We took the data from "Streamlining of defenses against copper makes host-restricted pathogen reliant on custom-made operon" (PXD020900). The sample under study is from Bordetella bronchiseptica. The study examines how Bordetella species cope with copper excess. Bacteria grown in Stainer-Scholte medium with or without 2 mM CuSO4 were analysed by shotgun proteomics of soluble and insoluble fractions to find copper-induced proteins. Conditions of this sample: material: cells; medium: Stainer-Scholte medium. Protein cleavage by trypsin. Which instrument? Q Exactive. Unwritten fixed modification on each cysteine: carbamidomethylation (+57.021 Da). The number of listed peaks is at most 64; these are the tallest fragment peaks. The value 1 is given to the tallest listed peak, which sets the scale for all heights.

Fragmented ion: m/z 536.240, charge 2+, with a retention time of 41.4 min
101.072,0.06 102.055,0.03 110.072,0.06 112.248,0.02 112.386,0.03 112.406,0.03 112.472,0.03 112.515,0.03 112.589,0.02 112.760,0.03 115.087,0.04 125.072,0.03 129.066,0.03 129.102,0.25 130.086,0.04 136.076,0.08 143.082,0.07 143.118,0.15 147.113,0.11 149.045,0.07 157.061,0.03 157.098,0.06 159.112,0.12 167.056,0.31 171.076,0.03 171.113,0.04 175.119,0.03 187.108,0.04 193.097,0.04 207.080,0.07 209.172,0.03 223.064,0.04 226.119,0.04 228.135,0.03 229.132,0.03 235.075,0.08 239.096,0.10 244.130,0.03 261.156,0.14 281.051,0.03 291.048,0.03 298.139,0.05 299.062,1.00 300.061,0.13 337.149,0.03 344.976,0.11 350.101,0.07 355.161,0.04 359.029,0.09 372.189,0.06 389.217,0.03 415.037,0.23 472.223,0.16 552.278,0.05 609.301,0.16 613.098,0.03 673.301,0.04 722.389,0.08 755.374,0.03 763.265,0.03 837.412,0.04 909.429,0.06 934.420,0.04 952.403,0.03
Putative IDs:
  M[Oxidation]SDLGYQNK: 0.99
Mods: oxidation on M1; Elemental formula: C44H70N12O17S; Calculated monoisotopic mass: 1070.4703 Da; Intensity explained: 27%; Backbone bonds with an ion: 7 of 8; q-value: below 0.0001; From protein: Glutamate--cysteine ligase (gshA, Q7WES2); Location: 232-240; Precursor neutral mass: 1070.465 Da; Stretches of unproven order: M1-S2
Peak labels:
  147.113 y1
  261.156 y2
  389.217 y3
  552.278 y4
  609.301 y5
  722.389 y6
  837.412 y7
  235.075 b2
  350.101 b3
  129.102 y1-H2O
  130.086 y1-NH3
  244.130 y2-NH3
  372.189 y3-NH3
  171.076 b2-CH4SO
  207.080 a2
  101.072 immonium Q
  136.076 immonium Y